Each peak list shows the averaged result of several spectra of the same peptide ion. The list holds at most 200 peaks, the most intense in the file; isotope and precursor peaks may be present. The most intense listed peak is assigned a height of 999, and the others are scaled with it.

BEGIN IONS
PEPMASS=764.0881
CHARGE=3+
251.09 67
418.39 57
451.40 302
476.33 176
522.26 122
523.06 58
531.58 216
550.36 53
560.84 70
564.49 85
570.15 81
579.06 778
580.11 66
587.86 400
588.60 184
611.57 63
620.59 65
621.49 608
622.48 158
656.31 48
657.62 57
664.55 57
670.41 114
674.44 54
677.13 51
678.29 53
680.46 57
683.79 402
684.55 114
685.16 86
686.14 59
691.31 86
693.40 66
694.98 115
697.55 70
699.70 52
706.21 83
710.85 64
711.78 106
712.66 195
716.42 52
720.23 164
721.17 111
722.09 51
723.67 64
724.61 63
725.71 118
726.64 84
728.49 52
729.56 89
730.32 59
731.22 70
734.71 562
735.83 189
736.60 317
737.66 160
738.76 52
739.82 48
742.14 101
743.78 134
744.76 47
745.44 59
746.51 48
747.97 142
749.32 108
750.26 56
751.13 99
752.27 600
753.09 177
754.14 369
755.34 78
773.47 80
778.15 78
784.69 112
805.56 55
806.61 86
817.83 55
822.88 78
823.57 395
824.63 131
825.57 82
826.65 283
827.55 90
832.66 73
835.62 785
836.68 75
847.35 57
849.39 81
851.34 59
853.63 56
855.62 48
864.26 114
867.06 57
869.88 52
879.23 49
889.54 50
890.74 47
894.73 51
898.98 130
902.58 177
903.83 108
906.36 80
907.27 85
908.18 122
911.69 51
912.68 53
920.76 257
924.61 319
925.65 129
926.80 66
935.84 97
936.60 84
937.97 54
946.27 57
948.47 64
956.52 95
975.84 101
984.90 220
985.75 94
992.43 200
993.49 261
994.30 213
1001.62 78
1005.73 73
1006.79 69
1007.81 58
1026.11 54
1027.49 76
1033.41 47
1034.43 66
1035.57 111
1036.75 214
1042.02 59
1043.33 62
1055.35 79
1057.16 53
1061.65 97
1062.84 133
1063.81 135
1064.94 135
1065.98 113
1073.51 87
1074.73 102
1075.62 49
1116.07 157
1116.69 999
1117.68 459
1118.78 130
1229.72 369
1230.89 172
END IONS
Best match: [+304.2054]-GNPTVEVDIHTSN[+0.9840]GIK[+304.2054]
Certainty: 99%
Explained intensity: 42%
Source protein: Bifunctional enolase 2/transcriptional activator (ENO2, P25696)
Location: 17-32
Order not shown by the fragments: G1-N2, P3-T4
Annotation: 451.40 y1 | 476.33 b2 | 531.58 y7 2+ | 564.49 y2 | 587.86 y8 2+ | 621.49 y3 | 622.48 y3 isotope | 674.44 b4 | 683.79 b10 2+ | 694.98 y10 2+ | 734.71 b11 2+ | 736.60 y4 | 737.66 y4 isotope | 773.47 b5 | 805.56 y5-H2O | 823.57 y5 | 824.63 y5 isotope | 826.65 b13-H2O 2+ | 835.62 b13 2+ | 864.26 b14 2+ | 902.58 b6 | 908.18 y14 2+ | 920.76 b15 2+ | 924.61 y6 | 925.65 y6 isotope | 1001.62 b7 | 1061.65 y7 | 1116.69 b8 | 1117.68 b8 isotope | 1229.72 b9 | 1230.89 b9 isotope

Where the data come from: Species of origin: Arabidopsis thaliana. Fragmented using CID. Fragments were measured at unit resolution, so match them within 0.5 m/z.